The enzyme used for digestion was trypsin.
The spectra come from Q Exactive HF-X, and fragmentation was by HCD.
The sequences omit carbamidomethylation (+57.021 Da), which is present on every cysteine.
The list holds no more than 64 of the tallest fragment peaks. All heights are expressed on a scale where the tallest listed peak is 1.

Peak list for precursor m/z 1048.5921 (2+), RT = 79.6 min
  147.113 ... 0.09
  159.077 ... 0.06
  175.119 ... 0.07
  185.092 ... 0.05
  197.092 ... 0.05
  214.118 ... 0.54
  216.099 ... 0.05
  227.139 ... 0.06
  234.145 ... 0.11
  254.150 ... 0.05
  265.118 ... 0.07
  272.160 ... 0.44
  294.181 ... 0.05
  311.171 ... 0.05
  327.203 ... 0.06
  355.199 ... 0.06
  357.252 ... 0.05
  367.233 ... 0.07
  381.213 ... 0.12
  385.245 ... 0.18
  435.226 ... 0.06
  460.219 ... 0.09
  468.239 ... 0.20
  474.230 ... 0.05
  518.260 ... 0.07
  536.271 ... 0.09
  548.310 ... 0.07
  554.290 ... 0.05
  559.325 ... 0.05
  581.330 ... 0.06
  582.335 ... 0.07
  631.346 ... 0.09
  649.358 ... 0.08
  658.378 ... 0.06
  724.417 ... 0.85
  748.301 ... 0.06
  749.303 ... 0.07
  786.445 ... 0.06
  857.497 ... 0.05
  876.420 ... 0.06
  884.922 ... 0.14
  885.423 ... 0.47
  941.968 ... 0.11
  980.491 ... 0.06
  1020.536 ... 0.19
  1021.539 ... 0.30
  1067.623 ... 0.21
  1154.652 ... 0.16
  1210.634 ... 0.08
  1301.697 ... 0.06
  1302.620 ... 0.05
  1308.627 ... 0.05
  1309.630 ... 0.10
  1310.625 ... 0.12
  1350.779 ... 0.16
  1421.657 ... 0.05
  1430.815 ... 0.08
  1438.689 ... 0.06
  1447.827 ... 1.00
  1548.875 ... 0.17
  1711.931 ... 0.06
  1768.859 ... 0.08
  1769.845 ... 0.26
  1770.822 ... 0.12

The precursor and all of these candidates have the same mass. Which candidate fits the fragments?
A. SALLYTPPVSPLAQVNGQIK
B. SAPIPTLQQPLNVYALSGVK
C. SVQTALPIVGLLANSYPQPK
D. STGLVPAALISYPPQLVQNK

The answer is A. Match counts for b and y ions: 15 for A, 2 for B, 1 for C and 1 for D.

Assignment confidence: very high, 99%
Ions assigned:
y1 147.113
b2 159.077
internal-SP 185.092
b3-H2O 254.150
internal-YT 265.118
b3 272.160
internal-PPV 294.181
a4 357.252
b4-H2O 367.233
b4 385.245
b5 548.310
y5 559.325
b6-H2O 631.346
b6 649.358
y14 2+ 724.417
y7 786.445
y10 1067.623
y11 1154.652
y13 1350.779
y14-NH3 1430.815
y14 1447.827
y15 1548.875
y16 1711.931
Probably co-isolated: VNIPSFQCQPNDIISFSK [z=2] - b2 214.118, y2 234.145, b3 327.203, y3 381.213, y5 581.330, y9 1020.536, y11 1308.627